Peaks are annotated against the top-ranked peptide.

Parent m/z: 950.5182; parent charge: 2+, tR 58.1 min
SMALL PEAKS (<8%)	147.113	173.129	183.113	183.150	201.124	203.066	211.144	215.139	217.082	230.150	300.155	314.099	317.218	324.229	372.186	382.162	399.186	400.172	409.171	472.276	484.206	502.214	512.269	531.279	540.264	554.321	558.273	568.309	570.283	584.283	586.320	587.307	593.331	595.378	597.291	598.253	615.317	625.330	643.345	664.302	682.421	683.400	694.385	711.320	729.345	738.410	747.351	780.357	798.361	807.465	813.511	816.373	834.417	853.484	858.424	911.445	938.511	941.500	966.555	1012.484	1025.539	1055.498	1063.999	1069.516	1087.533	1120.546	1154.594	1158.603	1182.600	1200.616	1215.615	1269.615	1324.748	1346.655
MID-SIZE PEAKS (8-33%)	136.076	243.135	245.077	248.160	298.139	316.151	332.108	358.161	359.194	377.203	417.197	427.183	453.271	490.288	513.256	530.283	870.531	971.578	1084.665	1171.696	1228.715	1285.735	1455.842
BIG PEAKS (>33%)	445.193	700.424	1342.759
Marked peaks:
* 147.113 = y1 +K
* 248.160 = y2 +T
* 377.203 = y3 +E
* 490.288 = y4 +I
* 700.424 = y6 +PI
* 813.511 = y7 +L
* 870.531 = y8 +G
* 971.578 = y9 +T
* 1084.665 = y10 +L
* 1171.696 = y11 +S
* 1228.715 = y12 +G
* 1285.735 = y13 +G
* 1342.759 = y14 +G
* 1455.842 = y15 +L
* 201.124 = b2 +LS
* 316.151 = b3 +D
* 445.193 = b4 +E
* 558.273 = b5 +L
* 729.345 = b8 +GGG
* 816.373 = b9 +S
* 1087.533 = b12 +LTG
* 1200.616 = b13 +L
* 230.150 = y2-18
* 359.194 = y3-18
* 472.276 = y4-18
* 683.400 = y6-17
* 1324.748 = y14-18
* 183.113 = b2-18
* 298.139 = b3-18
* 427.183 = b4-18
* 540.264 = b5-18
* 597.291 = b6-18
* 798.361 = b9-18
* 911.445 = b10-18
* 1069.516 = b12-18
* 1182.600 = b13-18
* 173.129 = a2
* 417.197 = a4
* 530.283 = a5
* 183.150 = int LP-28
* 203.066 = int SD
* 211.144 = int LP
* 215.139 = int LT
* 217.082 = int DE-28
* 243.135 = int EL
* 245.077 = int DE
* 300.155 = int ELG
* 314.099 = int SDE-18
* 324.229 = int LPI
* 332.108 = int SDE
* 358.161 = int DEL
* 453.271 = int PIIE
* 554.321 = int PIIET
Interpretation: LSDELGGGSLTGLPIIETK
Confidence: 0.99
Molecular formula: C83H142N20O30
Calculated monoisotopic mass: 1899.0201 Da
Error: +0.9 ppm
Explained intensity: 79%
Backbone bonds with an ion: 16 of 18
Organism: Frankia alni

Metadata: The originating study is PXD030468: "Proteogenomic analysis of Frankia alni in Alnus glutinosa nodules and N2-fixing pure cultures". Taxon: Frankia alni. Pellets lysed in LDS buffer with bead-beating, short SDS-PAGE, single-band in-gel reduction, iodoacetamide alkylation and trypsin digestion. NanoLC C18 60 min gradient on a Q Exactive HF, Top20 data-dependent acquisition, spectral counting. The sample: strain: ACN14a. Digested with trypsin. Acquisition instrument: Q Exactive HF.